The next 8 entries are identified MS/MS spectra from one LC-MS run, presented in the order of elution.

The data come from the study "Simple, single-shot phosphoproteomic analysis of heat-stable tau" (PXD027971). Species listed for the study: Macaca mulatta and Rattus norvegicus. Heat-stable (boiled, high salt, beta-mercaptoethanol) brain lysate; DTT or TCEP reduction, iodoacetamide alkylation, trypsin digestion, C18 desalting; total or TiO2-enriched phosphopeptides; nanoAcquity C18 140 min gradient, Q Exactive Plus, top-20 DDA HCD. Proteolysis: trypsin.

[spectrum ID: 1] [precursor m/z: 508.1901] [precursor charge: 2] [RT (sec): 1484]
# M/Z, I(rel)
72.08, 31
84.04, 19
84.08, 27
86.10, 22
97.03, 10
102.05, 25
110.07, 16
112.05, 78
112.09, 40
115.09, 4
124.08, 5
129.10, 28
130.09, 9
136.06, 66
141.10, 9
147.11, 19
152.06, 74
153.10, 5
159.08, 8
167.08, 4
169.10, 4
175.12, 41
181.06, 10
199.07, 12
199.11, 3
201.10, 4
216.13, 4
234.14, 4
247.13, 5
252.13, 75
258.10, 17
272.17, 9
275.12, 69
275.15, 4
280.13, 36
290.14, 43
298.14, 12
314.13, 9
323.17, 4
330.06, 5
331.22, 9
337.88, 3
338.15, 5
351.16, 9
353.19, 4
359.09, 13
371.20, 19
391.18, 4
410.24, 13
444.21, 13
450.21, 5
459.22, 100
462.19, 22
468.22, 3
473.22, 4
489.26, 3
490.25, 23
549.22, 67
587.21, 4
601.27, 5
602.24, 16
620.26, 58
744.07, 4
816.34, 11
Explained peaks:
mz,ion
72.08,imm(V)
84.04,imm(E-H2O)
102.05,a_1
112.09,imm(R-NH3)
175.12,y_1
199.07,b_2-H3PO4
290.14,y_2
298.14,b_3-H3PO4
351.16,y_7-H2O++
462.19,y_4
549.22,y_5
602.24,y_6-H2O
620.26,y_6
Best match: ES(ph)VASGDDR (almost certain, 99%)

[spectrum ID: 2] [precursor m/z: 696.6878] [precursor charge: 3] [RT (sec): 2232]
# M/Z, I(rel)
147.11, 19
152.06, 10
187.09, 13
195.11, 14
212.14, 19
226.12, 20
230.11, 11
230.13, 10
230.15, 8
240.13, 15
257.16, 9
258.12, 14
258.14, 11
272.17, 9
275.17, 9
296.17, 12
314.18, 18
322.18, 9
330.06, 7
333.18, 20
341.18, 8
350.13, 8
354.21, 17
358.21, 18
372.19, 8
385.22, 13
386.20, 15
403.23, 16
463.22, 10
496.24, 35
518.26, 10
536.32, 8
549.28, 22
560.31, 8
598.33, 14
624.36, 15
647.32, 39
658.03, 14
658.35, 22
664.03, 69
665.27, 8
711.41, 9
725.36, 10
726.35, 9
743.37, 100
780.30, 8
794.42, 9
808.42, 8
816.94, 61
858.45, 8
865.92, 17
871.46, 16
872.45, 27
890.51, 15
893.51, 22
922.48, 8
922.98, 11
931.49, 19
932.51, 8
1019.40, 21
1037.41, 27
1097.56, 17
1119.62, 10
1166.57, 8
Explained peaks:
mz,ion
147.11,y_1
212.14,b_2-H2O
226.12,internal QP
230.11,internal TQ
230.15,b_2
257.16,y_2-H2O
258.14,y_2-NH3
275.17,y_2
341.18,b_3-NH3
354.21,internal PQK
358.21,b_3
372.19,y_6++
385.22,y_3-H2O
386.20,y_3-NH3
403.23,y_3
518.26,y_4
549.28,y_9++
560.31,b_10-H3PO4++
624.36,b_11-H3PO4++
664.03,prec-H3PO4+++
711.41,b_6
725.36,y_6-H2O
726.35,y_6-NH3
743.37,y_6
794.42,b_14-H3PO4++
816.94,y_14-H3PO4++
858.45,b_15-H3PO4++
865.92,y_14++
871.46,y_7
893.51,b_8-H3PO4
922.48,b_16-H3PO4++
931.49,y_16-H3PO4++
1097.56,y_9
1119.62,b_10-H3PO4
1166.57,y_10-H3PO4
Best match: KTQPQKIS(ph)PEKPQDQQK (almost certain, 99%)

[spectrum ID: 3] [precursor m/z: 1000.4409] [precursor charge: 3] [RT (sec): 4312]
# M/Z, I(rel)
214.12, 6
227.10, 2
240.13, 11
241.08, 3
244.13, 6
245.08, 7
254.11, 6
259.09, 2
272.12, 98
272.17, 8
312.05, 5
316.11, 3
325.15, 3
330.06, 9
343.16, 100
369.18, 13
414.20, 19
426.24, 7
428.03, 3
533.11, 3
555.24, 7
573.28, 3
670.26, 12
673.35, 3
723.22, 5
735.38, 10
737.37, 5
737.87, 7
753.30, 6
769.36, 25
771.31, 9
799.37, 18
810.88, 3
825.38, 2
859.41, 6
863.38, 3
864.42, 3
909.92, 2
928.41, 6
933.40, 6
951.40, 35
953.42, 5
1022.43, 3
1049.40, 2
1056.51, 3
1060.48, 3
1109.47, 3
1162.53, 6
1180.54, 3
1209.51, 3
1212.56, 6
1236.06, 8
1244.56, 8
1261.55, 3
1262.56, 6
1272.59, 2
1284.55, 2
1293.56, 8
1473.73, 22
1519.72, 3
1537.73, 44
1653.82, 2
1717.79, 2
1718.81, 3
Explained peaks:
mz,ion
214.12,internal AAA
227.10,internal EP
240.13,internal AAP
244.13,a_3
245.08,internal ED
254.11,b_3-H2O
272.12,b_3
272.17,y_2
316.11,internal EGE
325.15,b_4-H2O
343.16,b_4
369.18,internal PAAE
414.20,b_5
426.24,y_4
555.24,internal PAAEGE
573.28,y_5
735.38,y_7-CH4SO
737.37,y_14-CH4SO++
737.87,y_14-CH4SO++ isotope
769.36,y_14++
799.37,y_7
810.88,y_15-H3PO4++
859.41,y_16-H3PO4++
864.42,y_8-CH4SO
909.92,y_17-H3PO4++
928.41,y_8
1056.51,y_9
1060.48,y_20-H3PO4++
1109.47,y_20++
1209.51,y_22++
1244.56,y_24-H3PO4++
1261.55,y_24-CH4SO++
1272.59,y_11
1284.55,y_24-H2O++
1293.56,y_24++
1473.73,y_14-CH4SO
1519.72,y_14-H2O
1537.73,y_14
Best match: (ac)-SAAAAPAAEGEDTPT(ph)PPASEKEPEM(ox)PGPR (highly likely, 95%)

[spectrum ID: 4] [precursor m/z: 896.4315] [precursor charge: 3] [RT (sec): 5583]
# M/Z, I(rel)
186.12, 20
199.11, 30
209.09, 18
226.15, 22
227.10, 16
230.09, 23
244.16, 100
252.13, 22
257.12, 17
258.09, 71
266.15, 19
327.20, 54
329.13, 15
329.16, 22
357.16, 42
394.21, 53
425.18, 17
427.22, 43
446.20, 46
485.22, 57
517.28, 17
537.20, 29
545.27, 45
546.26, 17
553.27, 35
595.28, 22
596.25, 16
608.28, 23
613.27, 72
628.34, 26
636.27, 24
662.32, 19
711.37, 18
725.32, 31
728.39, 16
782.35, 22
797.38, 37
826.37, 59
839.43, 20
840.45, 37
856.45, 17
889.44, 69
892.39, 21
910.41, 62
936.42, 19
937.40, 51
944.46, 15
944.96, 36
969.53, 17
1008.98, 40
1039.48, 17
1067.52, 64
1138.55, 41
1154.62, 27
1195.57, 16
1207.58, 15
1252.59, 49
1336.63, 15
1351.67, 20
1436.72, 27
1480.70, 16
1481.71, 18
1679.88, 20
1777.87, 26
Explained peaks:
mz,ion
199.11,a_2
209.09,b_2-H2O
226.15,y_2-H2O
227.10,b_2
230.09,internal PC(cam)-CO
244.16,y_2
257.12,internal QQ
258.09,internal PC(cam)
266.15,internal PAP
327.20,y_3-H3PO4
329.13,internal APC(cam)
357.16,internal PC(cam)V
425.18,y_3
427.22,internal PTVE
485.22,internal PC(cam)VQ
537.20,b_5-H2O
553.27,y_4
613.27,internal PC(cam)VQQ
636.27,b_6-H2O
725.32,y_6
728.39,y_7-H3PO4
782.35,b_7
797.38,y_21+++
826.37,y_7
840.45,y_16-H3PO4++
856.45,y_8-H3PO4
889.44,y_16++
892.39,b_8-H2O
910.41,b_8
936.42,y_8-H2O
937.40,y_8-NH3
944.46,y_17-H2O++
944.96,y_17-NH3++
969.53,y_9-H3PO4
1008.98,y_18-NH3++
1067.52,y_9
1138.55,y_10
1154.62,y_11-H3PO4
1195.57,y_21++
1207.58,b_11
1252.59,y_11
1336.63,b_12
1351.67,y_12
1480.70,y_13
1481.71,y_13 isotope
1679.88,y_16-H3PO4
1777.87,y_16
Best match: EPAPC(cam)VQQPTVEVNALQTGDKT(ph)PK (almost certain, 99%)

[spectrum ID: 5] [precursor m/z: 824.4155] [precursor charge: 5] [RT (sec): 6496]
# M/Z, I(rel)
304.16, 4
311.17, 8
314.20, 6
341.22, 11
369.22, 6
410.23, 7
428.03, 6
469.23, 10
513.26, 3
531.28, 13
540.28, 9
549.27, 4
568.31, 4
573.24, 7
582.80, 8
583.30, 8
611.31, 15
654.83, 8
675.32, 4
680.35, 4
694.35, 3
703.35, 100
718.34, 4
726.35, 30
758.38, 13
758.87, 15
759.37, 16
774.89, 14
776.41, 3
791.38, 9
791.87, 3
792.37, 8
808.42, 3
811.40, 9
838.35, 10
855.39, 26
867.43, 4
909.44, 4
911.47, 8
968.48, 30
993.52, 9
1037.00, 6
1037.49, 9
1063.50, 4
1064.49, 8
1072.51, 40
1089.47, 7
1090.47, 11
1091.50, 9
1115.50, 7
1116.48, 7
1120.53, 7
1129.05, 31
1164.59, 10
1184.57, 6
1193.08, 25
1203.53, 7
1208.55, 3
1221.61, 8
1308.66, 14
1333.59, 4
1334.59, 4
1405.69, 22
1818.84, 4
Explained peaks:
mz,ion
304.16,y_2
341.22,internal IQV
469.23,y_13+++
531.28,b_11-H2O++
540.28,y_4
568.31,internal PSAAIQ
573.24,b_6
582.80,y_10++
583.30,y_10++ isotope
611.31,y_11++
654.83,y_12++
675.32,b_14-NH3++
694.35,y_13-H2O++
703.35,y_13++
726.35,y_6
758.38,y_14-H2O++
758.87,y_14-NH3++
759.37,y_14-NH3++ isotope
838.35,y_7-NH3
855.39,y_7
867.43,y_16++
909.44,b_18++
911.47,b_9
968.48,y_8
1037.00,b_21++
1037.49,y_30+++
1063.50,b_22-H2O++
1072.51,b_22++
1120.53,b_23-NH3++
1129.05,b_23++
1164.59,y_10
1184.57,b_24-NH3++
1193.08,b_24++
1221.61,y_11
1308.66,y_12
1405.69,y_13
Best match: DTGLGEKPLPADATEQGHPSAAIQVTQPSGPVLEGEHVER (highly likely, 90%)

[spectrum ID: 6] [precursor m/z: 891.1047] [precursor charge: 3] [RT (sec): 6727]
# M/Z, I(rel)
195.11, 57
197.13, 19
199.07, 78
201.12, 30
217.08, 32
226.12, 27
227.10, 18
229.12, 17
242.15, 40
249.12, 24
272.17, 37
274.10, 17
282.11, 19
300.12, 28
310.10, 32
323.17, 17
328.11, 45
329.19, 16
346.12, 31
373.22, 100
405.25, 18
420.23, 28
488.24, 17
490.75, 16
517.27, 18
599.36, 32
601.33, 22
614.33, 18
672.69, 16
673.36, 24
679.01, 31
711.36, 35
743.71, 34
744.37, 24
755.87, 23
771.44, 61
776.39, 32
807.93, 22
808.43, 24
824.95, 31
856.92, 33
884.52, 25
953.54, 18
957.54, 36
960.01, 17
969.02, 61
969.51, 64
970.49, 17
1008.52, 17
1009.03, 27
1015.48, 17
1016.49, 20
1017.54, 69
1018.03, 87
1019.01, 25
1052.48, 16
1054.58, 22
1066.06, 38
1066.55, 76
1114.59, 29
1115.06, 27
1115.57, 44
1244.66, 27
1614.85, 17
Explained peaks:
mz,ion
195.11,internal PP
199.07,b_2-H2O
201.12,internal LD-CO
217.08,b_2
226.12,internal PQ
227.10,internal EP
229.12,internal LD
272.17,y_2
323.17,internal PPQ
328.11,b_3-H2O
346.12,b_3
373.22,y_3
420.23,internal PPPQ
488.24,y_4
517.27,internal PPPPQ
601.33,y_5
614.33,internal PPPPPQ
771.44,y_7
807.93,y_15-H3PO4++
808.43,y_15-H3PO4++ isotope
856.92,y_15++
884.52,y_8
953.54,y_9-H3PO4
969.02,y_18-H3PO4++
1017.54,y_19-H3PO4++
1054.58,y_10-H3PO4
1066.06,y_20-H3PO4++
1114.59,y_21-H3PO4++
1115.06,y_20++
1115.57,y_20++ isotope
1614.85,y_15-H3PO4
Best match: (ac)-SSEPPPPPQPPTHQTS(ph)IGLLDTPR (highly likely, 85%) or something else (less likely, 15%)

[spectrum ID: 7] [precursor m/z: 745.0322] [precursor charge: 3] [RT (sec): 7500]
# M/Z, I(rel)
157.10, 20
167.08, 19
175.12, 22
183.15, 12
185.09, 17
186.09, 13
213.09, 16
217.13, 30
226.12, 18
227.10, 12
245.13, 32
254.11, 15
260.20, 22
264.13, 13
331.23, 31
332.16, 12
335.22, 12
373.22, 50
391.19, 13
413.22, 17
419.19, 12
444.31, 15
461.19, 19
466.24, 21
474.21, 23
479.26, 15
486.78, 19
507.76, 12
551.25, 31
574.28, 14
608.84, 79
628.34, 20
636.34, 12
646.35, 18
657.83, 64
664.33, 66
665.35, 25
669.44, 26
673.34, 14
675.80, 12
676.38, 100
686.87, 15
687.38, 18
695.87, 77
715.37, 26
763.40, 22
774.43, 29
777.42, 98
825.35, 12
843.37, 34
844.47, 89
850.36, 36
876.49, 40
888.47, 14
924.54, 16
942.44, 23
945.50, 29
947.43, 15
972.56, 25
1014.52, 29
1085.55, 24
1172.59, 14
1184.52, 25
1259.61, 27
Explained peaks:
mz,ion
186.09,b_2
260.20,y_2
331.23,y_3
444.31,y_4
479.26,internal IHDI
507.76,y_10-H3PO4++
551.25,b_5
636.34,a_6
664.33,b_6
774.43,y_7
777.42,b_7
876.49,b_8
888.47,y_8
945.50,y_9
1014.52,y_10-H3PO4
1085.55,y_11-H3PO4
1172.59,y_12-H3PO4
1259.61,y_13-H3PO4
Best match: NAIHDILVSSAS(ph)GNSNELALK (highly likely, 85%) or NAIHDILVSS(ph)ASGNSNELALK (less likely, 10%)
The doubt is over which residue is modified.

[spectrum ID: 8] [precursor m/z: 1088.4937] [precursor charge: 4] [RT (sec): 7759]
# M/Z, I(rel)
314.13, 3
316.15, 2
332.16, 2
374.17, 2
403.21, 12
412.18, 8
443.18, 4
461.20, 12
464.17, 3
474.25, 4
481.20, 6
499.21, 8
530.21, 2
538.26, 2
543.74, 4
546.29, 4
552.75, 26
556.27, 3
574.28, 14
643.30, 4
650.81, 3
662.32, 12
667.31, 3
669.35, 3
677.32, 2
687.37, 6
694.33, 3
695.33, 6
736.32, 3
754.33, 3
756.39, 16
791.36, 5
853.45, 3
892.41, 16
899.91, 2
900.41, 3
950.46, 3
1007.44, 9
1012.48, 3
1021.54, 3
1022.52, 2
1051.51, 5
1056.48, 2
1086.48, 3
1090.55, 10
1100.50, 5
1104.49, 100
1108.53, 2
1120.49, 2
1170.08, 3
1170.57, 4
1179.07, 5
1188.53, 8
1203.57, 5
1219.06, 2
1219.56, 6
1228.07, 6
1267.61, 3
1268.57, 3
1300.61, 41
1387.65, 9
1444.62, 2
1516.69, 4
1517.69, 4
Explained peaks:
mz,ion
332.16,b_3
374.17,internal PFE
403.21,y_3
412.18,internal PGQE
443.18,internal PDTE
461.20,b_4
474.25,y_4
499.21,internal PGQES
538.26,internal PSAPGQ
543.74,y_10-H2O++
546.29,a_5
552.75,y_10++
556.27,b_5-H2O
574.28,b_5
650.81,y_12++
662.32,y_6
669.35,b_6-H2O
687.37,b_6
694.33,y_13++
756.39,b_7-H3PO4
791.36,y_7
853.45,b_8-H3PO4
892.41,y_8
899.91,y_17++
900.41,y_17++ isotope
1007.44,y_9
1086.48,y_10-H2O
1100.50,b_20-H3PO4++
1104.49,y_10
1188.53,b_11-H3PO4
1203.57,y_11
1228.07,b_23-H3PO4++
1300.61,y_12
1387.65,y_13
1516.69,y_14
1517.69,y_14 isotope
Best match: SPFEIIS(ph)PPAS(ph)PPEM(ox)TGQRVPSAPGQESPVPDTESTAPMR (highly likely, 85%) or something else (less likely, 15%)